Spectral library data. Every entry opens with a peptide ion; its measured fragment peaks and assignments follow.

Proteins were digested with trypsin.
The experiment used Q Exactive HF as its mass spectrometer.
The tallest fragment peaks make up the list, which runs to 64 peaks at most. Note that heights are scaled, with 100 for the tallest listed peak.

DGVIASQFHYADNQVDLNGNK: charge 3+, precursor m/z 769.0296
- 171.15,100
- 502.25,90
- 136.08,86 Imm-Y
- 199.14,62
- 272.12,55 b3
- 129.10,24 y1-H2O
- 362.21,23
- 101.07,22 Imm-Q
- 852.42,22
- 1472.70,22
- 207.11,22
- 276.16,20
- 235.11,20
- 244.13,20 a3
- 660.33,19 y6
- 736.85,19
- 962.46,18
- 287.13,17 int(ASQ)
- 363.17,16 int(SQF)
- 971.45,16
- 715.36,14
- 1181.58,14
- 110.07,14 Imm-H
- 269.12,14 int(ASQ-H2O)
- 147.11,14 y1
- 173.06,13 b2
- 224.04,13
- 872.42,13
- 1344.65,13
- 545.30,13 y5
- 258.14,13
- 960.94,12 y17²⁺
- 216.10,12
- 318.18,12 y3
- 744.34,11 y13²⁺
- 1017.48,11 y18²⁺
- 601.32,11
- 200.10,11
- 680.34,11
- 793.89,11
- 432.22,11 y4
- 1350.62,10 y12
- 227.10,10
- 1187.56,10 y11
- 925.42,9 y16²⁺
- 872.93,9
- 356.14,9
- 317.19,8
- 793.39,8
- 927.95,8
- 263.14,8
- 928.44,8 b17-H2O²⁺
- 759.40,8 y7
- 965.50,8
- 130.09,8 y1-NH3
- 334.18,7
- 157.13,7
- 1094.54,7
- 873.41,7 y15-NH3²⁺
- 1474.68,7
- 843.40,7
- 734.32,7
- 192.07,7
- 673.32,7
Confidence: firm

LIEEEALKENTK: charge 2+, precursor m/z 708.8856
- 199.18,100 a2
- 1190.59,45 y10
- 227.18,35 b2
- 595.80,22 y10²⁺
- 619.34,21 y5
- 1061.55,20 y9
- 803.46,20 y7
- 129.10,19 y1-H2O
- 251.10,19
- 652.34,18 y11²⁺
- 732.43,17 y6
- 175.12,17
- 932.50,17 y8
- 491.25,16 y4
- 210.03,16
- 683.33,15
- 586.79,15 y10-H2O²⁺
- 259.09,11 int(EE)
- 1172.58,11 y10-H2O
- 356.22,10 b3
- 147.11,10 y1
- 740.35,10
- 110.07,9
- 192.07,9
- 279.10,9
- 224.04,9
- 362.20,8 y3
- 682.82,8
- 243.13,8 int(IE)
- 210.38,8
- 130.09,7 y1-NH3
- 473.24,7 y4-H2O
- 441.16,7
- 531.28,7 y9²⁺
- 241.08,6 int(EE-H2O)
- 248.16,6 y2
- 370.12,6 int(EEE-H2O)
- 572.26,6
- 865.89,5
- 685.34,5 b6
- 215.14,5 int(IE-CO)
- 522.27,5 y9-H2O²⁺
- 388.13,5 int(EEE)
- 1044.51,5 y9-NH3
- 136.08,5
- 459.17,4
- 808.88,4
- 829.38,4
- 700.36,4
- 231.10,4 int(EE-CO)
- 372.18,4 int(IEE)
- 102.05,4 Imm-E
- 527.25,4
- 1043.53,4 y9-H2O
- 995.51,4
- 754.33,4
- 485.26,4 b4
- 914.48,4 y8-H2O
- 615.29,4
- 674.32,3
- 466.76,3 y8²⁺
- 223.63,3
- 441.72,3
- 811.38,3
Confidence: firm

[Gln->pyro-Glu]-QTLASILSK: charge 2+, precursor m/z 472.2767
- 547.34,100 y5
- 234.14,94 y2
- 618.38,87 y6
- 347.23,67 y3
- 308.16,54 b3-H2O
- 438.97,41
- 326.17,33 b3
- 147.11,32 y1
- 129.10,30 y1-H2O
- 280.16,28
- 201.12,28 int(SI)
- 460.31,27 y4
- 254.15,25 int(LAS-H2O)
- 418.98,20
- 272.16,19 int(LAS)
- 397.21,18 b4
- 130.09,18 y1-NH3
- 355.00,18
- 140.07,18
- 175.12,18
- 192.07,17
- 466.23,17 b5-H2O
- 224.04,15
- 216.13,14 y2-H2O
- 370.90,14
- 234.94,13
- 731.46,13 y7
- 183.15,13
- 157.13,12 int(LA-CO)
- 436.98,12
- 173.13,11 int(SI-CO)
- 120.08,11
- 133.09,11
- 314.21,10 int(SIL)
- 600.37,9 y6-H2O
- 213.09,9 b2
- 385.24,9 int(LASI)
- 420.96,8
- 298.17,8 a3
- 185.09,8 a2
- 195.08,8 b2-H2O
- 454.28,8
- 159.08,7 int(AS)
- 211.14,7
- 439.96,7
- 291.94,7
- 187.14,7
- 519.28,7
- 185.13,7 int(LA)
- 467.24,7
- 227.17,6 int(IL)
- 110.07,6
- 190.53,6
- 350.01,6
- 482.70,6
- 208.87,5
- 186.46,5
- 123.58,5
- 143.08,5
- 146.49,5
Confidence: firm

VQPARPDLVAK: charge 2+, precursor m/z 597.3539
- 966.57,100 y9
- 129.10,90 y1-H2O
- 110.07,89
- 147.11,57 y1
- 130.09,41 y1-NH3
- 228.13,39 b2
- 483.79,37 y9²⁺
- 117.10,36
- 218.15,35 y2
- 136.08,26
- 175.12,23
- 764.40,23 b7
- 211.11,20 b2-NH3
- 976.54,18 b9
- 949.55,18 y9-NH3
- 948.55,17 y9-H2O
- 362.16,17
- 951.44,17
- 301.13,16
- 475.27,15
- 273.13,15
- 877.49,14 b8
- 1047.59,14 b10
- 820.47,14
- 749.43,13
- 653.37,13
- 354.16,12
- 838.48,12
- 209.10,12
- 284.17,12
- 509.22,11
- 650.35,11
- 400.22,10
- 538.81,10 y10-H2O²⁺
- 200.14,10 a2
- 297.15,10 int(QPA)
- 478.20,10
- 579.25,9
- 169.09,9
- 372.16,9
- 537.26,9
- 183.07,9
- 1019.57,8
- 159.11,8
- 224.04,8
- 210.52,8
- 792.42,8
- 690.25,8
- 952.42,8
- 398.21,7
- 977.53,7
- 580.25,7
- 852.45,7
- 286.15,7
- 539.29,7
- 794.40,6
- 101.07,6 Imm-Q
- 141.10,6
- 241.11,6
- 878.47,6
- 498.25,6
- 325.19,6 b3
- 255.11,6
- 886.41,6
Confidence: firm

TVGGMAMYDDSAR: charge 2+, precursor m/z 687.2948
- 210.02,100
- 224.04,88
- 173.13,45 a2
- 1173.46,29 y11
- 928.38,13 y8
- 136.08,12 Imm-Y
- 129.10,11
- 668.36,11
- 857.34,11 y7
- 726.30,10 y6
- 333.19,9 y3
- 201.12,9 b2
- 175.12,8 y1
- 192.07,7
- 448.22,7 y4
- 178.05,6
- 1080.52,5
- 123.99,5
- 246.18,5
- 563.24,4 y5
- 395.19,4
- 147.11,4
- 101.07,4
- 441.20,4
- 328.11,4
- 423.18,4
- 1116.45,3 y10
- 104.05,3 Imm-M
- 790.93,3
- 1079.53,3
- 1059.41,3 y9
- 181.10,3
- 145.03,3
- 210.71,3
- 310.10,3
- 128.11,2
- 246.09,2 int(GGM)
- 183.15,2
- 104.02,2
- 244.16,2
- 677.86,2
- 315.16,2 b4
- 110.07,2
- 317.13,2 int(GGMA)
- 1175.42,2
- 361.02,2
- 207.11,2
- 370.21,2
- 847.45,2
- 1081.51,2
- 413.20,2
- 239.14,2
- 130.09,2
- 258.14,2 b3
- 392.19,2
- 134.99,2
- 193.00,2
- 120.08,2
- 235.11,2
- 869.38,2
- 678.35,1
- 698.38,1
- 158.09,1 y1-NH3
- 372.17,1
Confidence: firm